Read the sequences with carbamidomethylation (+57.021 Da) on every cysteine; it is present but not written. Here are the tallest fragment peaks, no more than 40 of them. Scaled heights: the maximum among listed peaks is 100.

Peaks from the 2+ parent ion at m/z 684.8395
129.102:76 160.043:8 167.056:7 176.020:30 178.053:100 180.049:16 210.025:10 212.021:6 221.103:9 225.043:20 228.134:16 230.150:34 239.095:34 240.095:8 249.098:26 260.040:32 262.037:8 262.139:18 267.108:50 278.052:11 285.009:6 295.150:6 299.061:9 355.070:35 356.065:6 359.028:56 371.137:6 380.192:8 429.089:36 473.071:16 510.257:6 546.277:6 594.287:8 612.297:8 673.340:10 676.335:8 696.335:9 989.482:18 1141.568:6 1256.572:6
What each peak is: 262.139 [y2]; 510.257 [y4]; 696.335 [y5]; 989.482 [y8]; 267.108 [b2]; 380.192 [b3]; 673.340 [b6]; 249.098 [b2-H2O]
ID: EHIGHVWFTKD (0.99)
Mods: none
Calculated mass: 1367.6622 Da
Matched intensity: 19%
Protein match: Lipocalin/cytosolic fatty-acid binding domain-containing protein (LOC100050100, A0A9L0RPN5)
Residues: 114-124
Species: Equus caballus
Measured neutral mass: 1367.664 Da
Residues the ladder does not order: E1-H2, G4-V6, F8-T9, K10-D11

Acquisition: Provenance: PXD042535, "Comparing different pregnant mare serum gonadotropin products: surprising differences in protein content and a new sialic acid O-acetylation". Sample organism: Equus caballus. Recorded for this sample: material: pregnant mare serum gonadotropin product; product: company D. Proteolysis was carried out with trypsin. Acquisition instrument: Q Exactive.